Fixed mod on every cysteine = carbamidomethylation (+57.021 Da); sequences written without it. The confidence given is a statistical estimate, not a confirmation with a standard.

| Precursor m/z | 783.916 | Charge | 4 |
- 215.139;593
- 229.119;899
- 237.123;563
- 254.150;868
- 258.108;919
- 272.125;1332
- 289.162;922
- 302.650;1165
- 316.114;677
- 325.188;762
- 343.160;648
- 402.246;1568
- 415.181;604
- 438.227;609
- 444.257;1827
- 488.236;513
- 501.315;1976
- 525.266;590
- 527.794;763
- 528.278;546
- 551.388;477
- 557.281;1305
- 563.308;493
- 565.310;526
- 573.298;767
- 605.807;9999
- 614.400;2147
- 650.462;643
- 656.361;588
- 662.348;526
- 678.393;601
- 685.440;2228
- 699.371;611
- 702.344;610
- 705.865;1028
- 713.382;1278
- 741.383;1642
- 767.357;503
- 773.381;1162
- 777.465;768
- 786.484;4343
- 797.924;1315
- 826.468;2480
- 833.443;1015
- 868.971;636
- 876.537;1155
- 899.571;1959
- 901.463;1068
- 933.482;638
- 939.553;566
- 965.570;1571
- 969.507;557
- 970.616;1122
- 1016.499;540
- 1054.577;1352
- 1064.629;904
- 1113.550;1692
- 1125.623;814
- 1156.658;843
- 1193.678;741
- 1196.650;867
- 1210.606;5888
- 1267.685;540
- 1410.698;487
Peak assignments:
y4 444.257
y5 +E 573.298
y6 +E 702.344
y7 +A 773.381
y9 +DK 1016.499
y10 +P 1113.550
y10^2+ 557.281
y11 +P 1210.606
y11^2+ 605.807
y12^2+ +L 662.348
y13^2+ +S 705.865
y14^2+ +A 741.383
y15^2+ +I 797.924
y16^2+ +A 833.443
y18^2+ +EA 933.482
b6 656.361
b7 +G 713.382
b8 +L 826.468
b9 +L 939.553
b10 +D 1054.577
b10^2+ 527.794
b11 +A 1125.623
b11^2+ 563.308
b12 +A 1196.650
b13 +A 1267.685
y6-NH3^2+ 343.160
b5-H2O 525.266
int LD 229.119
int DAA 258.108
int AAE 272.125
int LGDE 415.181
Sequence: KLGDELGLLDAAAEAAIASLPPDKAEEPTAR
Assignment confidence: 0.99
Modified residues: none
Molecular formula: C136H226N36O48
Calculated monoisotopic mass: 3131.6350 Da
Matched intensity: 56%
Bond coverage: 20 of 30
Neutral mass: 3131.635 Da
Order not fixed by the main ion series: K1-L6, E14-A15, D23-K24, P28-R31
Looks chimeric with: KPLVIVAEDVEGEALTALVLNR (3+), giving y2 289.162, y3 402.246, y4 501.315, b5 551.388, y5 614.400, b6 650.462, y7 786.484, y8 899.571, b9 965.570, b10 1064.629, b11 1193.678

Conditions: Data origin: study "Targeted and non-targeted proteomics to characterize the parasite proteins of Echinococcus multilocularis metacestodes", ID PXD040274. The origin of the sample is Echinococcus multilocularis. Conditions of this sample: material: metacestode vesicle tissue; method: nanoLC C18, Q Exactive, data-dependent label-free. Peptides were generated by digestion with trypsin. Frag. method: HCD.